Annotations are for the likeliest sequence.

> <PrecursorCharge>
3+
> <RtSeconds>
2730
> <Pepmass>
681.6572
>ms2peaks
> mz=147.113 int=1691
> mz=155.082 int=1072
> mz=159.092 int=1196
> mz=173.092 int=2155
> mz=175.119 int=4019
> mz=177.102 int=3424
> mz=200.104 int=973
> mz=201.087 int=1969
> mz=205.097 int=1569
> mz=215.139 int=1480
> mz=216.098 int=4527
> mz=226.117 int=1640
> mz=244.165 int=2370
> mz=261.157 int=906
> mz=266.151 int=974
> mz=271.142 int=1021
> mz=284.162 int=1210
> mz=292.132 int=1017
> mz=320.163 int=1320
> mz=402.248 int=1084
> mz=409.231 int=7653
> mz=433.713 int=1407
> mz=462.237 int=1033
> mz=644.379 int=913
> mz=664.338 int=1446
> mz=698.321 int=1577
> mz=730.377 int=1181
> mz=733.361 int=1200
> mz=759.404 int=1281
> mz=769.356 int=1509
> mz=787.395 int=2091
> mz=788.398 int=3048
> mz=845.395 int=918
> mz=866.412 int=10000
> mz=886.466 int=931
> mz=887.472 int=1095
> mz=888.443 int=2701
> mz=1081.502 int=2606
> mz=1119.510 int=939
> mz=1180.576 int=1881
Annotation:
- y1, 175.12
- y3, 409.23
- y6, 698.32
- y7, 769.36
- y8, 866.41
- y8^2, 433.71
- y10, 1081.50
- y11, 1180.58
- b2, 205.10
- b3, 292.13
- a2, 177.10
- int SQ, 216.10
- int QP, 226.12
- int PSV-H2O, 266.15
- int PSV, 284.16
Assignment: GFSSSNPSVVSQPASSDPHR, 0.90
Precursor error: +2.2 ppm

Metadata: The sample was obtained from Mus musculus. Sample conditions: material: whole brain; genotype: wild type (Grb2 fl/fl control). Proteolysis was carried out with trypsin. Instrument: Q Exactive Plus, HCD.